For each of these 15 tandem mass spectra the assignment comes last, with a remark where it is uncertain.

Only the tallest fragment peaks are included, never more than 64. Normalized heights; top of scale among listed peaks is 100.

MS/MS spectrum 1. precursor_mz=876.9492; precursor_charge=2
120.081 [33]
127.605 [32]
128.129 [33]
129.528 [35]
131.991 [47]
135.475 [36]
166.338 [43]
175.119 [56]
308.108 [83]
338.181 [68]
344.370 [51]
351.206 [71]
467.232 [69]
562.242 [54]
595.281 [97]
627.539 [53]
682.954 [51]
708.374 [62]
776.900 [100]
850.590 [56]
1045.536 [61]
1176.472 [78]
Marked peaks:
- 776.900: y13 2+
- 595.281: b5
- 351.206: y3
- 467.232: b4
- 338.181: b3
- 708.374: b6
- 1045.536: b9
- 120.081: immonium F
Match: SLHEQIISHIEN(+0.98)GFK
P(correct): 50%

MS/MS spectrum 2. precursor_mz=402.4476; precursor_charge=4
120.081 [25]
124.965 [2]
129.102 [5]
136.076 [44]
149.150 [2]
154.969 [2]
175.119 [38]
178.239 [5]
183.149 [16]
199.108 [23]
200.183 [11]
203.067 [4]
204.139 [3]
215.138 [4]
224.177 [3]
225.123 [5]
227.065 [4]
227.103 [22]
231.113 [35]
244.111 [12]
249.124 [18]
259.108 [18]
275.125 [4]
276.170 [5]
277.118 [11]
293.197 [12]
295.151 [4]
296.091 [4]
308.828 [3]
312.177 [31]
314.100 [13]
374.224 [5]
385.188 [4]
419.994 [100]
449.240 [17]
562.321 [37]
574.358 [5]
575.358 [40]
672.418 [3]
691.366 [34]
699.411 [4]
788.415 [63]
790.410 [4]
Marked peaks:
- 788.415: y6
- 175.119: y1
- 562.321: y4
- 691.366: y5
- 312.177: y2
- 120.081: immonium F
- 199.108: internal PE-CO
- 227.103: internal PE
- 259.108: b2-H2O
- 249.124: a2
- 449.240: y3
- 277.118: b2
- 225.123: y3 2+
- 275.125: internal HH
- 295.151: y2-NH3
- 203.067: internal DS
Match: EFEDSPLPELHHR via the M+1 peak
P(correct): 99%
PTMs: none | Matched intensity: 50% | Species: Trichoplusia ni

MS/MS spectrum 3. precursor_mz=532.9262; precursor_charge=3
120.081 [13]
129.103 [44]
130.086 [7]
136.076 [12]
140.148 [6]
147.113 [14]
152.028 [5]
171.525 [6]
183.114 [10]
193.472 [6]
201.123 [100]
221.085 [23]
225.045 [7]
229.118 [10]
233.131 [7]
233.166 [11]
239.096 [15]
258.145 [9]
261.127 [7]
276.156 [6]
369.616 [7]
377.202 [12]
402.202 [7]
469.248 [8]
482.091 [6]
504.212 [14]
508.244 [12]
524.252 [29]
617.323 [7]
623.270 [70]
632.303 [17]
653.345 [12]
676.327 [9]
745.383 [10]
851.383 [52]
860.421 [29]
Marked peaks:
- 201.123: a2
- 623.270: y5
- 851.383: y7
- 129.103: y1-H2O
- 860.421: b7
- 147.113: y1
- 504.212: internal PYQD
- 136.076: immonium Y
- 377.202: y3
- 508.244: y4
- 229.118: b2
- 745.383: b6
- 258.145: y2-H2O
- 617.323: b5
- 130.086: y1-NH3
- 276.156: y2
Match: DLKPYQDIDMTEK via the M+1 peak
P(correct): 99%
PTMs: none | Matched intensity: 66% | Species: Trichoplusia ni

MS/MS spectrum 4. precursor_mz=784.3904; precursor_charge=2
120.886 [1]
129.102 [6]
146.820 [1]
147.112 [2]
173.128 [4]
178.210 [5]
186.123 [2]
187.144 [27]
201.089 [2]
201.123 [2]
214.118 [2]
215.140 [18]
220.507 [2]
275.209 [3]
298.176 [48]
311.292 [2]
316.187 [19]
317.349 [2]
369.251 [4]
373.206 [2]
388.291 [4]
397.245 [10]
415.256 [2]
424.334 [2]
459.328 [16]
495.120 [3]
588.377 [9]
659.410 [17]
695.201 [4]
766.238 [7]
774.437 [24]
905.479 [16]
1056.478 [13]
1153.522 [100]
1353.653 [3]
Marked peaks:
- 1153.522: y10
- 298.176: b3-H2O
- 187.144: a2
- 774.437: y7
- 316.187: b3
- 215.140: b2
- 659.410: y6
- 459.328: y4
- 905.479: y8
- 1056.478: y9
- 397.245: b4-H2O
- 588.377: y5
- 129.102: y1-H2O
- 388.291: y3
- 695.201: internal PC(+47.98)MDAE
- 173.128: internal TV-CO
- 495.120: internal PC(+47.98)MD
- 275.209: y2
- 1353.653: y12
- 201.089: internal AE
- 415.256: b4
- 147.112: y1
- 201.123: internal TV
Match: TLTVPC(+47.98)MDAEALKK
P(correct): 90%
PTMs: trioxidation on C6 | Matched intensity: 92% | Species: Trichoplusia ni

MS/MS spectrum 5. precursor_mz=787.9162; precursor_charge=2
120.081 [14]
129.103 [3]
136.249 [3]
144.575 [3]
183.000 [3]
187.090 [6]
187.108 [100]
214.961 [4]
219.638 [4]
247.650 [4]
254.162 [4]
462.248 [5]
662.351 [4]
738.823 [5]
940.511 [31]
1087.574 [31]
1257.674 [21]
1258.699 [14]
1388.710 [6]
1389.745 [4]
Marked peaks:
- 187.108: y2
- 940.511: b9
- 1087.574: b10
- 1257.674: b12
- 120.081: immonium F
- 1388.710: b13
- 462.248: b9-NH3 2+
Match: KLIGDGNLEFVAMPA
P(correct): 90%
PTMs: none | Matched intensity: 77% | Species: Spodoptera frugiperda

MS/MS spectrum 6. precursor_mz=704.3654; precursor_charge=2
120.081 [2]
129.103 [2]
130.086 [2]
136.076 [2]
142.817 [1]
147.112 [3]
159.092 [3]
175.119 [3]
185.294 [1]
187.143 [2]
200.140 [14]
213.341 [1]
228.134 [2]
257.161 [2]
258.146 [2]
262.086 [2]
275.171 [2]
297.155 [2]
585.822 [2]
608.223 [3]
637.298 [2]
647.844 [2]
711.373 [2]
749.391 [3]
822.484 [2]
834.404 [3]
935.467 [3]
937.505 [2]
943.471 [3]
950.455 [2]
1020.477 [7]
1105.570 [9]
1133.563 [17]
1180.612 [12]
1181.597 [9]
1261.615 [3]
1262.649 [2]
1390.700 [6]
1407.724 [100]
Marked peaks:
- 1407.724: parent
- 1133.563: b9
- 200.140: a2
- 1180.612: y9
- 1105.570: a9
- 1020.477: b8
- 834.404: b7
- 147.112: y1
- 159.092: immonium W
- 608.223: b5
- 1261.615: b10
- 275.171: y2
- 129.103: y1-H2O
- 228.134: b2
- 258.146: y2-NH3
- 937.505: y7
- 257.161: y2-H2O
- 130.086: y1-NH3
Match: NLNEDLLWLQK + a sodium ion in place of a proton (+21.982 Da) (site open)
P(correct): 90%
Species: Trichoplusia ni

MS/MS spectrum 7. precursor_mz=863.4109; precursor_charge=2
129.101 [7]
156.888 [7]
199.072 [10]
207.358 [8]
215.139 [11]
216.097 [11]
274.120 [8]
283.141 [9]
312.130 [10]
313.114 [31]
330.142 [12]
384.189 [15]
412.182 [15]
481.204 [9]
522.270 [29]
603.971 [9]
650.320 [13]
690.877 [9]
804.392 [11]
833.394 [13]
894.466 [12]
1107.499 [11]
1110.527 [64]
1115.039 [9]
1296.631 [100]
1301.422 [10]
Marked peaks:
- 1296.631: y11
- 1110.527: y9
- 313.114: b3-NH3
- 522.270: y4
- 412.182: b4-NH3
- 650.320: y5
- 330.142: b3
- 894.466: y7
- 216.097: b2
- 199.072: b2-NH3
- 312.130: b3-H2O
- 129.101: y1-H2O
Match: QSNVSVTDMLQFNNK via the M+1 peak
P(correct): 80%
Competing matches: Q(+0.98)SNVSVTDMLQFNNK - 5%; QSN(+0.98)VSVTDMLQFNNK - 5%
The extra dalton could be deamidation or an isotope peak.
Species: Trichoplusia ni

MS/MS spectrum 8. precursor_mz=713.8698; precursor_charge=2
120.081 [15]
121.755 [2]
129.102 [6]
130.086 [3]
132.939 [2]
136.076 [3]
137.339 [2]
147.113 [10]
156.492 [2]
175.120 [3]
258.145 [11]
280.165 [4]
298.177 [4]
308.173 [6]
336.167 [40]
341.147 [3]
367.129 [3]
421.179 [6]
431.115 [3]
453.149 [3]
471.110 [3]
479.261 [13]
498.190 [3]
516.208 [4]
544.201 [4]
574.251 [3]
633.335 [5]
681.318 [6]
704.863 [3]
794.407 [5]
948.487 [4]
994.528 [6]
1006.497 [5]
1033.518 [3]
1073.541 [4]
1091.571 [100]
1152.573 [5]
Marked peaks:
- 1091.571: y10
- 336.167: b3
- 120.081: immonium F
- 479.261: y4
- 258.145: y2-NH3
- 147.113: y1
- 129.102: y1-H2O
- 681.318: y6
- 308.173: a3
- 994.528: y9
- 633.335: b6
- 794.407: y7
- 1152.573: b11
- 280.165: internal PTV-H2O
- 298.177: internal PTV
- 948.487: b9
- 704.863: parent-H2O 2+
- 130.086: y1-NH3
Match: (+27.99)-GIHPTVISDGFQK
P(correct): 85%
PTMs: formylation on the N-terminus | Matched intensity: 80%

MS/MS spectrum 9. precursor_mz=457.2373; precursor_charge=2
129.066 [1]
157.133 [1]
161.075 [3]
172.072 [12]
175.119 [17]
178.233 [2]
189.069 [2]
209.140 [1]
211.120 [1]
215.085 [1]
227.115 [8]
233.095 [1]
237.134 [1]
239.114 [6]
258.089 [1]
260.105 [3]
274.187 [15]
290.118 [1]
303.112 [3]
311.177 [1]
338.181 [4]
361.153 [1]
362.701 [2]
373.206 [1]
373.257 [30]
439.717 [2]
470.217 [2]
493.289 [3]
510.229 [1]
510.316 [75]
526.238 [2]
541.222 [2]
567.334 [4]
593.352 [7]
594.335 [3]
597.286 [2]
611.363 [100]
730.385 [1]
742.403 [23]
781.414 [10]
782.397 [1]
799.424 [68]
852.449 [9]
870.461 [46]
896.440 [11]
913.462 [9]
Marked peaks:
- 611.363: y5
- 510.316: y4
- 799.424: y7
- 373.257: y3
- 742.403: y6
- 175.119: y1
- 274.187: y2
- 172.072: b2
- 781.414: y7-H2O
- 913.462: parent
- 593.352: y5-H2O
- 239.114: internal TH
- 338.181: internal THV
- 303.112: b3
- 594.335: y5-NH3
- 161.075: internal GM-CO
- 493.289: y4-NH3
- 541.222: b5
- 189.069: internal GM
- 362.701: y6-H2O 2+
- 237.134: internal HV
- 233.095: internal MT
- 782.397: y7-NH3
- 209.140: internal HV-CO
- 211.120: internal TH-CO
- 290.118: internal GMT
- 215.085: internal MT-H2O
Match: (+43.01)-AGMTHVVR
P(correct): 85%
PTMs: carbamylation on the N-terminus | Matched intensity: 80%

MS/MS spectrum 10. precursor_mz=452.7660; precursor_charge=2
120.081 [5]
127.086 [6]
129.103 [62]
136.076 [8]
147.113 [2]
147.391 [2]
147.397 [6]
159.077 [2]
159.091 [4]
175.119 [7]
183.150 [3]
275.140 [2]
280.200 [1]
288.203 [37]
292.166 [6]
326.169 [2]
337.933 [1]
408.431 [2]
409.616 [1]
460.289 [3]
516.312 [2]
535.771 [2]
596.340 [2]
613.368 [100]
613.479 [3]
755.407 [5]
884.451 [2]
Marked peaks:
- 613.368: y5
- 288.203: y2
- 136.076: immonium Y
- 175.119: y1
- 292.166: b2
- 275.140: b2-NH3
- 326.169: internal PLD
- 596.340: y5-NH3
- 516.312: y4
Match: YKPLDLR
P(correct): 65%

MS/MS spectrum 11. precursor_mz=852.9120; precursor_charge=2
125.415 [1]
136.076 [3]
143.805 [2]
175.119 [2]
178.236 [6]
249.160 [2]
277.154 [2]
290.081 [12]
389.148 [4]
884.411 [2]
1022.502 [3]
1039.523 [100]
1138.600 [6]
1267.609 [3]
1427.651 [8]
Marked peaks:
- 1039.523: y8
- 290.081: internal C(+57.02)E
- 1427.651: y11
- 1138.600: y9
- 389.148: internal C(+57.02)EV
- 1267.609: y10
- 136.076: immonium Y
- 1022.502: y8-NH3
- 277.154: b2
- 175.119: y1
- 249.160: a2
Match: IYC(+57.02)EVPYIEQAYR via the M+1 peak
P(correct): 90%
PTMs: carbamidomethylation on C3 | Matched intensity: 93% | Species: Trichoplusia ni

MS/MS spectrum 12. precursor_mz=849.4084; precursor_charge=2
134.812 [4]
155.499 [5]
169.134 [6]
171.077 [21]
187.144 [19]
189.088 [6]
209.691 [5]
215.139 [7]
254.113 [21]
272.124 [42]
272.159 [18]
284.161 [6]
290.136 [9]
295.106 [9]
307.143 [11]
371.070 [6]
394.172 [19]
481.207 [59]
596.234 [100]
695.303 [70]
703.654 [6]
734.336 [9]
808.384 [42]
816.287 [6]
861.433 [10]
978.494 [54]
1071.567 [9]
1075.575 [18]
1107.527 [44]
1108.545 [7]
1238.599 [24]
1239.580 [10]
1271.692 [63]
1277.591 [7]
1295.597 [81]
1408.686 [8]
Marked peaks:
- 596.234: y5
- 1295.597: y12
- 695.303: y6
- 481.207: y4
- 978.494: y9
- 1107.527: y10
- 808.384: y7
- 272.124: b3-H2O
- 1238.599: y11
- 171.077: b2-H2O
- 187.144: internal TL-CO
- 394.172: y3
- 272.159: internal TLG
- 307.143: y2
- 290.136: b3
- 1408.686: y13
- 215.139: internal TL
- 1277.591: y12-H2O
- 189.088: b2
Match: TSTLGMEGLIVN(+0.98)SSC(+57.02)K
P(correct): 99%
PTMs: deamidation on N12 and carbamidomethylation on C15 | Matched intensity: 76% | Species: Trichoplusia ni

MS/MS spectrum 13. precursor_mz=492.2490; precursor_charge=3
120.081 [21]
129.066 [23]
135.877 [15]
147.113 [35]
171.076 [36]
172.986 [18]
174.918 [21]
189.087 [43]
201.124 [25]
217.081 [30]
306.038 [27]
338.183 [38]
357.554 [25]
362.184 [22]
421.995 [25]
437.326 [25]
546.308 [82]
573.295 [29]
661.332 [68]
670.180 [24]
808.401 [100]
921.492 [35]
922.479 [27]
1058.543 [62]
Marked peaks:
- 808.401: y6
- 546.308: y4
- 661.332: y5
- 1058.543: y8
- 189.087: a2
- 338.183: internal LSH
- 921.492: y7
- 147.113: y1
- 217.081: b2
- 573.295: y9 2+
- 201.124: internal LS
- 120.081: immonium F
Match: TDLSHLFN(+0.98)WNVK
P(correct): 95%
PTMs: deamidation on N8 | Matched intensity: 66%

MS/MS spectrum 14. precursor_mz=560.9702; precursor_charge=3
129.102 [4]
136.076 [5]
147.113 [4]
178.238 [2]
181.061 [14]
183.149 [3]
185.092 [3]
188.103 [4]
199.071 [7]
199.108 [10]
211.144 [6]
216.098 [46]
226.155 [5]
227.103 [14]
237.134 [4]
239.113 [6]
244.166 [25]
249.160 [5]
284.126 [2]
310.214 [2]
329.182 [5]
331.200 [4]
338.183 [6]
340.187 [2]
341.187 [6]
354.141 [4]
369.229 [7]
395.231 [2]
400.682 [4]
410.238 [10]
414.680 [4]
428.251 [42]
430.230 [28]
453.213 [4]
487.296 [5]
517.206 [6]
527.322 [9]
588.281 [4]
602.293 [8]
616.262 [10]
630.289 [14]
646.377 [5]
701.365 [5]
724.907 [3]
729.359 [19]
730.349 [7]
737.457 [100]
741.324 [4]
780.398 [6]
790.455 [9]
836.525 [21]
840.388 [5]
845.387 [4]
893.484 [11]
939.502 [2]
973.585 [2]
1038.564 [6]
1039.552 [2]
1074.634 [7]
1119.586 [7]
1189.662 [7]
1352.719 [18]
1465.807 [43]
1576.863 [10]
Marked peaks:
- 737.457: y7
- 216.098: b2
- 1465.807: y13
- 428.251: y4
- 244.166: y2
- 836.525: y8
- 1352.719: y12
- 410.238: y4-H2O
- 527.322: y5
- 1074.634: y10
- 199.071: b2-NH3
- 1189.662: y11
- 369.229: y7 2+
- 211.144: internal PL
- 517.206: internal YDTH
- 239.113: internal TH
- 338.183: internal THV
- 136.076: immonium Y
- 329.182: b3
- 226.155: y2-H2O
- 487.296: y9 2+
- 129.102: y1-H2O
- 453.213: internal DTHV
- 147.113: y1
- 354.141: internal DTH
- 331.200: y3
- 237.134: internal HV
- 414.680: b7-NH3 2+
- 845.387: b7
- 188.103: a2
- 185.092: internal PS
- 183.149: internal PL-CO
- 310.214: internal VPL
- 973.585: y9
Match: SQLYDTHVPLVPSPK
P(correct): 99%
PTMs: none | Matched intensity: 66%

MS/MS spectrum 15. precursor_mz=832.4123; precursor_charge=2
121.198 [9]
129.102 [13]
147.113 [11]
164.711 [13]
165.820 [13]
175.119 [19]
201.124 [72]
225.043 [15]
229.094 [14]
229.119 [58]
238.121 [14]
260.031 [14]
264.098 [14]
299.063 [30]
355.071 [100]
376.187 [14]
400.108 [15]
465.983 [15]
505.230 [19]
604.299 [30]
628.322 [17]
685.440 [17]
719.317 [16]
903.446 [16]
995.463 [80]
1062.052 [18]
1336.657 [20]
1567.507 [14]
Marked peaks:
- 995.463: y8
- 201.124: a2
- 229.119: b2
- 604.299: y5
- 1336.657: y11
- 505.230: y4
- 719.317: y6
- 229.094: internal NN
- 376.187: y3
- 129.102: y1-H2O
- 147.113: y1
Match: DLVNNIYLDVENN(+0.98)K
P(correct): 70%
Competing matches: DLVNNIYLDVEN(+0.98)NK - 25%
The fragments leave the site open.

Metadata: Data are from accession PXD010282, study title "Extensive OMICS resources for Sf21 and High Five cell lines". Species listed for the study: Spodoptera frugiperda and Trichoplusia ni. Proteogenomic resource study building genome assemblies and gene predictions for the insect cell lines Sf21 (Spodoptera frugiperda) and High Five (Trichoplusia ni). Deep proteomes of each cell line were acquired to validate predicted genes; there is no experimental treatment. Cleaved with trypsin. Note that fragments of known charge are reported as if singly charged.